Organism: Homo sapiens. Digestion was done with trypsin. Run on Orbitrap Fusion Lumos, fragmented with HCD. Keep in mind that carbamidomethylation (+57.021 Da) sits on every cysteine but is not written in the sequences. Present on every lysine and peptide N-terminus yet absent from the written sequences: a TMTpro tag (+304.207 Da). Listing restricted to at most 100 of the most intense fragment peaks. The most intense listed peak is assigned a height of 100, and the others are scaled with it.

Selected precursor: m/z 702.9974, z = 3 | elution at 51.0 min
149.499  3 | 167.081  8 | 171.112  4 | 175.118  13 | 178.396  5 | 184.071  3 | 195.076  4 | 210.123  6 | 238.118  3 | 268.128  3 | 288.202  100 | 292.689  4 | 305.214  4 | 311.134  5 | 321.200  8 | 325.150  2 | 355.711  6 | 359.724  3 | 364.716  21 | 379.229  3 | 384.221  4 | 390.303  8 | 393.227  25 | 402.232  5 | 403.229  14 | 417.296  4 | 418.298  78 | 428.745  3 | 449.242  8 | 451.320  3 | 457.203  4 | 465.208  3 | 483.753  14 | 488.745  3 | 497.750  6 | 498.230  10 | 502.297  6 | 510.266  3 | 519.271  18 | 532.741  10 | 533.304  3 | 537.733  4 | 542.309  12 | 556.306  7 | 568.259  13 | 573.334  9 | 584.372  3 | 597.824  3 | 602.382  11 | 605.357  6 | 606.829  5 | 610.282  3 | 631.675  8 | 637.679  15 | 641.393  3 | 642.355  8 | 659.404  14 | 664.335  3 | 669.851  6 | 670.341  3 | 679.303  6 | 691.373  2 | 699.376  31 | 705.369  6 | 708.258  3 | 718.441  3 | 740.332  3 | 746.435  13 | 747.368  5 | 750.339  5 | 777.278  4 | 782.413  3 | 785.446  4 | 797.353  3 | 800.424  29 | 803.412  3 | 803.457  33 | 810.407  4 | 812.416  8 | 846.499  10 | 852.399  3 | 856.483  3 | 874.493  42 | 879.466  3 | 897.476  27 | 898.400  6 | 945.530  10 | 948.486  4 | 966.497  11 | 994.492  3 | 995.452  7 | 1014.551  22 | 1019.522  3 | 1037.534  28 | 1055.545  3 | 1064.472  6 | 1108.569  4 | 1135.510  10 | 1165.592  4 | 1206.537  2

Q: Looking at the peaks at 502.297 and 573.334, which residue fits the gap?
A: For a gap of 71.037, the match is alanine (A), with residue mass 71.037.

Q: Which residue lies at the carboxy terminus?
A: The residue is arginine (R).

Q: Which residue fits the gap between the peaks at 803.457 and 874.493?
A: With a residue mass of 71.037, alanine (A) matches the gap of 71.036.

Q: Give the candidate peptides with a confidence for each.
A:
1. LPSGSGAAS(+79.97)PTGS(+79.97)AVDIR - 99%

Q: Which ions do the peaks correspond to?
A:
- y2, 288.202
- b1, 418.298
- b7, 874.493
- b6, 803.457
- y7-H3PO4, 699.376
- y8-H3PO4, 800.424
- y9-H3PO4, 897.476
- b9-H3PO4, 1014.551
- y3, 403.229
- b4, 659.404
- y1, 175.118
- y11-H3PO4 2+, 568.259
- b5, 746.435
- b3, 602.382
- a7, 846.499
- y9 2+, 498.230
- y10-H3PO4 2+, 532.741
- b8, 945.530
- y11-H3PO4, 1135.510
- y5, 573.334
- y6-H3PO4, 642.355
- y9-H3PO4 2+, 449.242
- a1, 390.303
- y5-NH3, 556.306
- y9, 995.452
- y4, 502.297
- y10-H3PO4, 1064.472
- y8, 898.400
- PSGSGA internal, 457.203
- b6-H2O, 785.446
- AV internal, 171.112
- intact tag, 305.214
- y7, 797.353
- y6, 740.332
- precursor-H3PO4 3+, 670.341
- b7-H2O, 856.483
- b4-H2O, 641.393
- b3-H2O, 584.372
- a5, 718.441
- y12-H3PO4, 1206.537